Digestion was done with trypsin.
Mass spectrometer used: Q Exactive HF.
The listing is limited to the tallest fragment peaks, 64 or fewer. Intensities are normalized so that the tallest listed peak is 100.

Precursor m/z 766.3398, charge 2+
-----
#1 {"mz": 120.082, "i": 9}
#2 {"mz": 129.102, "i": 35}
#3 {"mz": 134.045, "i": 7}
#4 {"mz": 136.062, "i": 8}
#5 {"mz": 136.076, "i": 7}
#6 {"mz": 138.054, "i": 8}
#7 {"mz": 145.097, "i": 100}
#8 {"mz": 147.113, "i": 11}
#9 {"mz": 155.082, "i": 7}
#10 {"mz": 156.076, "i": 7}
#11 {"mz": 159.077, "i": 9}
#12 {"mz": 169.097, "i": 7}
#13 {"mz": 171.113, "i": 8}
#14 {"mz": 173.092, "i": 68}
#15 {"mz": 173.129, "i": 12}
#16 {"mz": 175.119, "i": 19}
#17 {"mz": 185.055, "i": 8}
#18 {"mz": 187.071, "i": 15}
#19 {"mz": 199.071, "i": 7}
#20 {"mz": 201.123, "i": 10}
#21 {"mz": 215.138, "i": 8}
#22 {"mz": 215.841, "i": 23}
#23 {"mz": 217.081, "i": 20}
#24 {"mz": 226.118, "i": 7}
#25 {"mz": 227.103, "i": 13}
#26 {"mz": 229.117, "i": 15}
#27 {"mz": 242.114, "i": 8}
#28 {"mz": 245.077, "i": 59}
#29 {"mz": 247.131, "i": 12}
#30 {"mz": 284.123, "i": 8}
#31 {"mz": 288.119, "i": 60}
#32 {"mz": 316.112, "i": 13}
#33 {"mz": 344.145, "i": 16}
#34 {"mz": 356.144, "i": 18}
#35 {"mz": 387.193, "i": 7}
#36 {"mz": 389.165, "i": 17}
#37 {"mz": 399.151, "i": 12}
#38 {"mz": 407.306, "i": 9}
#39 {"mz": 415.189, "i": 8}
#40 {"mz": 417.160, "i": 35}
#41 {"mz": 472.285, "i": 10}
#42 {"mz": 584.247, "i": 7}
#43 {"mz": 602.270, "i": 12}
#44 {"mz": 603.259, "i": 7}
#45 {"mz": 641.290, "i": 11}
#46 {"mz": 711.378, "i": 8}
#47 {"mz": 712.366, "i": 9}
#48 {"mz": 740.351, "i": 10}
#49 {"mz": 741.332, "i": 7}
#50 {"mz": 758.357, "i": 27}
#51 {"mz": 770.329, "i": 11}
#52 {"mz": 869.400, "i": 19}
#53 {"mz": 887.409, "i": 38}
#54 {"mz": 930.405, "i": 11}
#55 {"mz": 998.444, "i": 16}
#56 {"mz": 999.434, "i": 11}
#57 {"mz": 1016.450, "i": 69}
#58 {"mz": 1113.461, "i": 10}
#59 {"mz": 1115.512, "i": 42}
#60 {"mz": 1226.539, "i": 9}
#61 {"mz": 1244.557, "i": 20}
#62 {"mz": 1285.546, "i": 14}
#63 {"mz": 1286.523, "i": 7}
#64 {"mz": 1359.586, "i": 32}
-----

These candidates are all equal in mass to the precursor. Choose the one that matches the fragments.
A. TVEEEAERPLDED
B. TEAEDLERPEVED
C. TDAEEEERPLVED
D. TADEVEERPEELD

Which one? D, TADEVEERPEELD. Ion matches (b and y): 2 for A, 1 for B, 6 for C and 14 for D.

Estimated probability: 99%
Fragment ions: 134.045 (y1) | 145.097 (a2) | 155.082 (b2-H2O) | 159.077 (int(AD-CO)) | 173.092 (b2) | 187.071 (int(AD)) | 217.081 (int(DE-CO)) | 227.103 (int(PE)) | 229.117 (y2-H2O) | 245.077 (int(DE)) | 247.131 (y2) | 288.119 (b3) | 316.112 (int(ADE)) | 344.145 (int(DEV)) | 356.144 (int(PEE)) | 389.165 (a4) | 399.151 (b4-H2O) | 415.189 (int(EER)) | 417.160 (b4) | 584.247 (y5-H2O) | 602.270 (y5) | 740.351 (y6-H2O) | 741.332 (y6-NH3) | 758.357 (y6) | 869.400 (y7-H2O) | 887.409 (y7) | 930.405 (b8) | 998.444 (y8-H2O) | 999.434 (y8-NH3) | 1016.450 (y8) | 1115.512 (y9) | 1226.539 (y10-H2O) | 1244.557 (y10) | 1285.546 (b11) | 1359.586 (y11)